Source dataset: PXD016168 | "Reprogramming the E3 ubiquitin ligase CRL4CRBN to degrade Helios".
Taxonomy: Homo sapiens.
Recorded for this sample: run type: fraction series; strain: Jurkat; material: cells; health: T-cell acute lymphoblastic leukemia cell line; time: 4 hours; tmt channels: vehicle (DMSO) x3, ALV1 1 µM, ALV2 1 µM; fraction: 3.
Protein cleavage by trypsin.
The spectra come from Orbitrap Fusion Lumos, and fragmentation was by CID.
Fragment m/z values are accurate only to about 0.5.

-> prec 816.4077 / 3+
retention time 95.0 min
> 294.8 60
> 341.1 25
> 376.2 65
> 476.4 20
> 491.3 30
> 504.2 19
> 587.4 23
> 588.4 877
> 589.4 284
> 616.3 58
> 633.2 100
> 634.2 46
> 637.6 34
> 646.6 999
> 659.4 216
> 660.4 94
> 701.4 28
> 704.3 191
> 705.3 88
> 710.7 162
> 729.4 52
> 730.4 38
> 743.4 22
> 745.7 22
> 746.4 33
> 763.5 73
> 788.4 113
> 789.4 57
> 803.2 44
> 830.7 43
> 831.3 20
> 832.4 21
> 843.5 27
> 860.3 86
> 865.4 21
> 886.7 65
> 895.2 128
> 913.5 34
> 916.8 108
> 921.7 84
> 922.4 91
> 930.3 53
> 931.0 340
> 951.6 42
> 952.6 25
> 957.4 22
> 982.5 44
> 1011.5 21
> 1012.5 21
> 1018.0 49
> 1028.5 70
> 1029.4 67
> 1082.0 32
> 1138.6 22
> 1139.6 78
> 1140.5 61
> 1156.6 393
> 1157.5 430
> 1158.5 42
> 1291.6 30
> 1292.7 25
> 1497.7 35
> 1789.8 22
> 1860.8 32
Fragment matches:
376.2,y(1) +K[TMT6plex]
491.3,y(2) +D
588.4,y(3) +P
294.8,y(3)++
659.4,y(4) +A
788.4,y(5) +E
951.6,y(6) +Y
476.4,y(6)++
1291.6,y(9) +PDQ
646.6,y(9)++
710.7,y(10)++ +Q
860.3,y(13)++ +NNA
916.8,y(14)++ +L
1018.0,y(16)++ +AM
616.3,b(6)
729.4,b(7) +L
843.5,b(8) +N
957.4,b(9) +N
1028.5,b(10) +A
1156.6,b(11) +Q
895.2,b(16)++
930.3,b(17)++ +A
1011.5,b(10)-NH3
1138.6,b(11)-H2O
1139.6,b(11)-NH3
921.7,b(17)-H2O++
589.4,y(3) 13C
660.4,y(4) 13C
789.4,y(5) 13C
952.6,y(6) 13C
1140.5,b(11)-NH3 13C
1292.7,y(9) 13C
Rank 1: TLAQAMLNNAQPDQYEAPDK[TMT6plex] - 0.99
Modified residues: a TMT 6/10/11-plex tag on K20
Calculated monoisotopic mass: 2446.2001 Da
Error: +0.5 ppm
Intensity explained: 67%
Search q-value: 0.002
Source protein: Transportin-1 (TNPO1, Q92973)